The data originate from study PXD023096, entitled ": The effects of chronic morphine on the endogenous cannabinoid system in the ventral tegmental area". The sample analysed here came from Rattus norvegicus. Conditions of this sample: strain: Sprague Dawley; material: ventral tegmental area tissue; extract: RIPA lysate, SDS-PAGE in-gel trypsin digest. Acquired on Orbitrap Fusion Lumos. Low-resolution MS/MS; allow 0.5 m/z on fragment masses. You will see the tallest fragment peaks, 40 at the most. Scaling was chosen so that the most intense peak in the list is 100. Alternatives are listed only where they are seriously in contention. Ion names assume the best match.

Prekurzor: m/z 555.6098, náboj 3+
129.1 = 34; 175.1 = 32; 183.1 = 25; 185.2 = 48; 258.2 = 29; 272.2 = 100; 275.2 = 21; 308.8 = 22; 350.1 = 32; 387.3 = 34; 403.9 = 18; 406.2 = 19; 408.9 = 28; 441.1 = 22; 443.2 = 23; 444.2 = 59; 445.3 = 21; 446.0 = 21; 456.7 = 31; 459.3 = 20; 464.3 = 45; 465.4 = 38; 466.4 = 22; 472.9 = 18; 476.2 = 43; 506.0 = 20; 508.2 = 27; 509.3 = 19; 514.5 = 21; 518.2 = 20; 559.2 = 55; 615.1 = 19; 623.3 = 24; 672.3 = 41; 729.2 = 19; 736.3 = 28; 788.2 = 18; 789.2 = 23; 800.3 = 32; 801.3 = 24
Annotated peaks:
y1 +R	175.1
y4 +SVM[+15.9949]	508.2
y5 +D	623.3
y6 +L	736.3
b3 +VLH	350.1
a2	185.2
b6 or b12^2	672.3
Shortlist:
1) VLHHQGEQLDSVM[+15.9949]R (secure)
Chemical formula: C69H113N23O23S; Calculated monoisotopic mass: 1663.8100 Da; Intensity explained: 19%; Bond coverage: 5 of 13; From protein: Synaptosomal-associated protein 47 (Snap47, Q6P6S0); Position in protein: 139-152; Protein's organism: Rattus norvegicus; Measured neutral mass: 1663.808 Da; Order not shown by the fragments: V1-H3, H4-Q8, S11-M13